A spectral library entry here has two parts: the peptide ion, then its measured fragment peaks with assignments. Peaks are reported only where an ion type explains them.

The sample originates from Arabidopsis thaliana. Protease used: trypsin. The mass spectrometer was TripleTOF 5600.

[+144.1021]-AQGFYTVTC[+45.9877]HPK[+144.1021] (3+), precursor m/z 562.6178
291.219  480 y1, 333.157  55 QGF internal, 344.205  298 b2, 388.263  1000 y2, 401.228  158 b3, 507.314  58 y3-H2O, 520.303  274 a4, 525.319  69 y3, 548.288  437 b4, 711.355  213 b5
775.378  96 y5, 812.413  168 b6, 975.499  72 y7
Estimated confidence: confident, 99%

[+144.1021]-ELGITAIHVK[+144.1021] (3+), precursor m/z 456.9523
246.156  133 a1, 264.170  209 y3++, 274.148  381 b1, 274.191  39 y1-NH3, 291.209  1000 y1, 359.237  39 a2, 387.226  124 b2, 390.279  874 y2, 444.253  659 b3, 527.337  539 y3
557.341  311 b4, 640.374  376 b5-H2O, 640.426  232 y4, 658.383  206 b5, 711.423  144 b6-H2O, 711.476  74 y5, 729.425  217 b6, 814.508  40 a7, 842.498  119 b7, 979.560  68 b8
1078.646  51 b9
Estimated confidence: confident, 99%

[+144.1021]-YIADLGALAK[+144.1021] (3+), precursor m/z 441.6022
291.210  1000 y1, 308.175  144 b1, 362.250  727 y2, 421.257  90 b2, 475.335  185 y3, 546.367  90 y4, 603.399  142 y5, 607.322  252 b4, 777.428  299 b6, 848.453  261 b7
1032.573  90 b9
Estimated confidence: confident, 99%

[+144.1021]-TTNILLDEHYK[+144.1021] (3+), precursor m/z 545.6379
136.073  80 Imm-Y, 218.158  235 a1, 291.219  520 y1, 296.176  197 y3++, 329.191  106 b2-H2O, 347.205  105 b2, 364.124  120 DEH-H2O internal, 382.136  105 DEH internal, 433.250  161 a3, 443.241  182 b3-H2O
454.279  1000 y2, 454.305  103 NILL internal, 461.250  648 b3, 539.633  149 parent-H2O+++, 574.330  777 b4, 591.307  94 b9++, 687.417  379 b5, 720.387  252 y4, 800.492  78 b6, 835.390  160 y5
897.523  80 b7-H2O, 915.518  201 b7, 948.485  224 y6, 1044.538  80 y7-NH3, 1044.567  130 b8, 1061.571  132 y7
Estimated confidence: confident, 99%